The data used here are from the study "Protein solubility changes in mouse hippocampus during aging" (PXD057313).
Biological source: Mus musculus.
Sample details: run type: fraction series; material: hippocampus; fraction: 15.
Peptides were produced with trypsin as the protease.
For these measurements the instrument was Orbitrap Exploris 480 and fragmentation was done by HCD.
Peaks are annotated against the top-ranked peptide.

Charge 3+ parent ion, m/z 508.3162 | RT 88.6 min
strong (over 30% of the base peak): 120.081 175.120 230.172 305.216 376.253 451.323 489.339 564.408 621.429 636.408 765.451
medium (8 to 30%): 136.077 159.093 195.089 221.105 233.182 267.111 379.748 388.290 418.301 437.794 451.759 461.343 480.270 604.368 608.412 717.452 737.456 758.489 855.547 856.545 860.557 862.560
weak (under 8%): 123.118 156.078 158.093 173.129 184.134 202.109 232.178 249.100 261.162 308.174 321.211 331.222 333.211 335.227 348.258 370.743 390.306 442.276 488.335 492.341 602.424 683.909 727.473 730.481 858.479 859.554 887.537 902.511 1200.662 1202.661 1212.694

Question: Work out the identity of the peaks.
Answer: y(1) +K[TMTpro] at 451.323; y(2) +L at 564.408; y(3) +G at 621.429; y(4) +H at 758.489; y(4)^2+ at 379.748; y(5) +E at 887.537; b(1) +[TMTpro]-A at 376.253; b(2) +L at 489.339; b(3) +F at 636.408; b(4) +E at 765.451; b(5) +H at 902.511; b(5)^2+ at 451.759; b(6)^2+ +G at 480.270; a(1) at 348.258; a(2) at 461.343; a(3) at 608.412; a(4) at 737.456; HG internal at 195.089; EH-H2O internal at 249.100; LF internal at 261.162; EH internal at 267.111; HGL internal at 308.174; F immonium at 120.081; tag ion at 305.216

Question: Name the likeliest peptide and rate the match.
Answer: [TMTpro]-ALFEHGLK[TMTpro] (99%)

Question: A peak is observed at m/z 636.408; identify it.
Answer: It is b(3) at m/z 636.408: the first 3 residues (ALF), charge 1+.

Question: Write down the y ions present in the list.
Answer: y1, y2, y3, y4 and y5.

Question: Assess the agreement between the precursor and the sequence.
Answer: A theoretical m/z of 508.3128 puts the error at +6.8 ppm.